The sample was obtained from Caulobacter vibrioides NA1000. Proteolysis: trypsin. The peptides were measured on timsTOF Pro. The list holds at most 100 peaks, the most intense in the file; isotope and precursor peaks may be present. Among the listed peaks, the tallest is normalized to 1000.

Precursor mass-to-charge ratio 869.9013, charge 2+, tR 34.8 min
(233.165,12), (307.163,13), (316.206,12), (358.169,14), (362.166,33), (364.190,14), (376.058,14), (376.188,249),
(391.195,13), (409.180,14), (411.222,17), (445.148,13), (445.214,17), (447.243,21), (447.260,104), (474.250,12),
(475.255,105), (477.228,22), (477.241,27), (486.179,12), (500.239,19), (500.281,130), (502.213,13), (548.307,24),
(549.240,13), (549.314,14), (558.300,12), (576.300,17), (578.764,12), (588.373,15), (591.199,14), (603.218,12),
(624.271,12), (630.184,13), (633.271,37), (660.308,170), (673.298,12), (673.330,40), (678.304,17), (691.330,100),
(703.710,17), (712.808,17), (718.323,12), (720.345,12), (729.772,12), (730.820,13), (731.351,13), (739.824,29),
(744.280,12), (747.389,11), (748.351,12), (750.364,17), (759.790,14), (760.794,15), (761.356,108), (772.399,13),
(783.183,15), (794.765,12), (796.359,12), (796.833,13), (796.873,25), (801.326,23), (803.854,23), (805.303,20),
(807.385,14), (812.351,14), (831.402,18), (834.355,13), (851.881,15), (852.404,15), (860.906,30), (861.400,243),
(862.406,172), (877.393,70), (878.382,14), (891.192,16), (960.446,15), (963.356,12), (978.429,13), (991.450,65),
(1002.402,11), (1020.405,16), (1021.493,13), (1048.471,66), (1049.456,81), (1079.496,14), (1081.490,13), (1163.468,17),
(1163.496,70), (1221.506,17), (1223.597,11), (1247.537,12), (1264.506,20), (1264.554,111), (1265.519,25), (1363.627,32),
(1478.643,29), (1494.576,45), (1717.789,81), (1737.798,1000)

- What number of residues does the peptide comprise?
  Its length is 15 residues.

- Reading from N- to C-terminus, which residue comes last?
  The residue is arginine (R).

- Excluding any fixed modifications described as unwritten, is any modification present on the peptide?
  Yes, the following: carbamidomethylation on C11.

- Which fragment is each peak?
  233.165 a2
376.188 b3
447.260 a4
475.255 b4
500.281 y4
548.307 a5
549.314 a5 iso1
576.300 b5
660.308 y5
673.298 y12-H2O²⁺
691.330 b6
730.820 y13-H2O²⁺
739.824 y13²⁺
748.351 b7
761.356 y6
796.359 y14²⁺
877.393 b8
991.450 y8
1048.471 y9
1079.496 b10
1163.496 y10
1221.506 b11-H2O
1264.554 y11
1363.627 y12
1478.643 y13

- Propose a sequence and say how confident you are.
  FLDVTDGETTC[+57.0215]PIDR
Match probability: 0.99

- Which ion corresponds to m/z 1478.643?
  The peak at m/z 1478.643 is the ion y13, which here means the last 13 residues (DVTDGETTCPIDR), charge 1+.

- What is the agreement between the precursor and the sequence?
  The calculated m/z equals 869.9013; accordingly, the error equals 0.0 ppm.